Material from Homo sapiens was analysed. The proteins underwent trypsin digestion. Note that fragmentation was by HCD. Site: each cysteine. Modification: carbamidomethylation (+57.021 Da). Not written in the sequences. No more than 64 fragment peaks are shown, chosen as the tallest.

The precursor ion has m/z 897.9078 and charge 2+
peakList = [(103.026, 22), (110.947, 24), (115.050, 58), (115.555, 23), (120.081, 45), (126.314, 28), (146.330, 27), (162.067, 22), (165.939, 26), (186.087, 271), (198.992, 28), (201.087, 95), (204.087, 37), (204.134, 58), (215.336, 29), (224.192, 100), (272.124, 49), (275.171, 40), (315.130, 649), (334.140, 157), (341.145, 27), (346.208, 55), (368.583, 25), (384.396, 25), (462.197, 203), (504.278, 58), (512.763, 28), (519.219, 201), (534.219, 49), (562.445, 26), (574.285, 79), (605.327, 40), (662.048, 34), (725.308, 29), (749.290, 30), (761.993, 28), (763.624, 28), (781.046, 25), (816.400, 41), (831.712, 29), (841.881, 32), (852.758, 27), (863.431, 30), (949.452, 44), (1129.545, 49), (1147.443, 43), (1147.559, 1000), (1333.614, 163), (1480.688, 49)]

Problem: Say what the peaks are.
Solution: b(1) = 115.050, imm F = 120.081, b(2) = 186.087, int AE = 201.087, y(2) = 204.134, y(3) = 275.171, b(3) = 315.130, int EFG = 334.140, y(4) = 346.208, b(4) = 462.197, y(6) = 504.278, b(5) = 519.219, y(12)++ = 574.285, y(7) = 605.327, y(10) = 949.452, y(12)-H2O = 1129.545, y(12) = 1147.559, y(14) = 1333.614, y(15) = 1480.688

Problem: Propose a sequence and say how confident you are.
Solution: [Carbamyl]-AAEFGEPTSEQTGTAAGK (confidence 0.99)

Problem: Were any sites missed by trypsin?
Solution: Zero.

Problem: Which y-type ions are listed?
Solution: y2, y3, y4, y6, y7, y10, y12, y14 and y15.

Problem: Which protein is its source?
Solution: Supervillin (SVIL, O95425), residues 1055 to 1072.

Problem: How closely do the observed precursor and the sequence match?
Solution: The calculated m/z comes out at 897.9107, for an error of -3.2 ppm.